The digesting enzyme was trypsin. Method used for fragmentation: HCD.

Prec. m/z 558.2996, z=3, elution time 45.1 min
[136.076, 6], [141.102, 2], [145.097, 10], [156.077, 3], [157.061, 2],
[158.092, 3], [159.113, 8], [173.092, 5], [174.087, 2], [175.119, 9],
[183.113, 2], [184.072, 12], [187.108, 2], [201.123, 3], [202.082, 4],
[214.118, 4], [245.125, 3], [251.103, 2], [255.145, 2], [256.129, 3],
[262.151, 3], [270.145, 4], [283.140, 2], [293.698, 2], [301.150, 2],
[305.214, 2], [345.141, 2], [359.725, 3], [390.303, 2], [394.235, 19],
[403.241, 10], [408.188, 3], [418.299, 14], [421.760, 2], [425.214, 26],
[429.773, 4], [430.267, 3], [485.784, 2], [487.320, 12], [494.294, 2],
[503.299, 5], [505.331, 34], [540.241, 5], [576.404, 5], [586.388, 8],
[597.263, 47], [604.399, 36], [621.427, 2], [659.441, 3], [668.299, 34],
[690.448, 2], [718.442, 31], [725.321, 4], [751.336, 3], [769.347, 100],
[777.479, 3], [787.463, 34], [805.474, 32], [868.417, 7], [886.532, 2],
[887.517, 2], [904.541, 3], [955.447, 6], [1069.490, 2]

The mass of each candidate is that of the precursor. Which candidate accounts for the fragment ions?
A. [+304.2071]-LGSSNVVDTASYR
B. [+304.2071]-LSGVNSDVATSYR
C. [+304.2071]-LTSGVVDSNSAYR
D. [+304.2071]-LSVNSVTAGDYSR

Answer: D, [+304.2071]-LSVNSVTAGDYSR. Compare the matched b and y ions: 3 for A, 4 for B, 2 for C and 16 for D.

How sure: 0.99
Peak labels:
- immonium Y, 136.08
- int TA-CO, 145.10
- y(1)-NH3, 158.09
- int SV-CO, 159.11
- int TA, 173.09
- int NS-CO, 174.09
- y(1), 175.12
- int VT-H2O, 183.11
- int NS-H2O, 184.07
- int SV, 187.11
- int VT, 201.12
- int NS, 202.08
- int VN, 214.12
- y(2)-NH3, 245.13
- int YS, 251.10
- y(2), 262.15
- int SVN-H2O, 283.14
- int SVN, 301.15
- whole tag, 305.21
- int TAGD, 345.14
- a(1), 390.30
- y(3)-NH3, 408.19
- b(1), 418.30
- y(3), 425.21
- b(2)-H2O, 487.32
- b(2), 505.33
- y(4), 540.24
- a(3), 576.40
- b(3)-H2O, 586.39
- y(5), 597.26
- b(3), 604.40
- y(6), 668.30
- a(4), 690.45
- b(4), 718.44
- y(7)-H2O, 751.34
- y(7), 769.35
- a(5), 777.48
- b(5)-H2O, 787.46
- b(5), 805.47
- y(8), 868.42
- b(6)-H2O, 886.53
- b(6)-NH3, 887.52
- b(6), 904.54
- y(9), 955.45
- y(10), 1069.49